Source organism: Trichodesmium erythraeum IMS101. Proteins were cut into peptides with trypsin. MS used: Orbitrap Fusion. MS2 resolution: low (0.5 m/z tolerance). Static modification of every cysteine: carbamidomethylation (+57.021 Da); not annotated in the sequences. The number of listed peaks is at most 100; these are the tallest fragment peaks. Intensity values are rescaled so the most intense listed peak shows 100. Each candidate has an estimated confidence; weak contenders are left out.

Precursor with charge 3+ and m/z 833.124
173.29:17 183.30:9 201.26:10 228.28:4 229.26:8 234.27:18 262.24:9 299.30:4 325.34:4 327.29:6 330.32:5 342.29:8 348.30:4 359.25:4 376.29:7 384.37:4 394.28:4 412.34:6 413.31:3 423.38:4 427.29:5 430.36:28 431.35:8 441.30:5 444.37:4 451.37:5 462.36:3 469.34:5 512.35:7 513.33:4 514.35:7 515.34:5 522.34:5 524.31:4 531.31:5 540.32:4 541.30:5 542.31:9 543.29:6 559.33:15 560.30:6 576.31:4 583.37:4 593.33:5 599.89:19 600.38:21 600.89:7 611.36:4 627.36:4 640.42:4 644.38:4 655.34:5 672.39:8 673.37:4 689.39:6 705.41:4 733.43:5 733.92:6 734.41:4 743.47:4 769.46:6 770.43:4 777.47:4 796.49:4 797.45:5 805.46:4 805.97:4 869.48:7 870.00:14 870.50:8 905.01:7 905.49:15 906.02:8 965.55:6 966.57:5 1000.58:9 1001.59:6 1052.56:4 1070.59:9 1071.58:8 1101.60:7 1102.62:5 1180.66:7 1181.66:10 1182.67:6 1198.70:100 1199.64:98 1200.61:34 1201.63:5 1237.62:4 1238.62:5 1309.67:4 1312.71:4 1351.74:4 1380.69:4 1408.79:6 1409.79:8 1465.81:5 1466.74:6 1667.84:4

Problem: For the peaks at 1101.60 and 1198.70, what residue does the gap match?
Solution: Gap: 97.10 | Match: proline (P) | Residue mass: 97.05

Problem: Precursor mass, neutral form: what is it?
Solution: In daltons, 2496.350, from (m/z − 1.00728) × 3.

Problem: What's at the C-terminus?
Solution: K, lysine.

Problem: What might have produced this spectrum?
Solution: SLFNNLAAGGSGPIPTGFRPIPVSK
Confidence: 99%
Competing matches: none close

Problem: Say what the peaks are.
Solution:
| m/z | ion |
|---|---|
| 173.29 | a2 |
| 183.30 | b2-H2O |
| 201.26 | b2 |
| 234.27 | y2 |
| 330.32 | b3-H2O |
| 348.30 | b3 |
| 412.34 | y4-H2O |
| 430.36 | y4 |
| 431.35 | y4 13C |
| 444.37 | b4-H2O |
| 462.36 | b4 |
| 559.33 | b5-NH3 |
| 560.30 | b5-NH3 13C |
| 576.31 | b5 |
| 599.89 | y11^2 |
| 640.42 | y6 |
| 672.39 | b6-NH3 |
| 673.37 | b6-NH3 13C |
| 689.39 | b6 |
| 743.47 | b7-NH3 |
| 870.50 | b9-H2O |
| 905.49 | y19^2 |
| 1000.58 | y9 |
| 1001.59 | y9 13C |
| 1101.60 | y10 |
| 1102.62 | y10 13C |
| 1181.66 | y11-NH3 |
| 1182.67 | y11-NH3 13C |
| 1198.70 | y11 |
| 1408.79 | y13 |
| 1465.81 | y14 |
| 1466.74 | y14 13C |

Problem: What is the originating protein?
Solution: Phycobiliprotein ApcE (Tery_2209, Q112Y6), residues 127 to 151.

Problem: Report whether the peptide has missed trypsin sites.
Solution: No, none.

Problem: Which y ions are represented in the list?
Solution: y2, y4, y6, y9, y10, y11, y13, y14 and y19.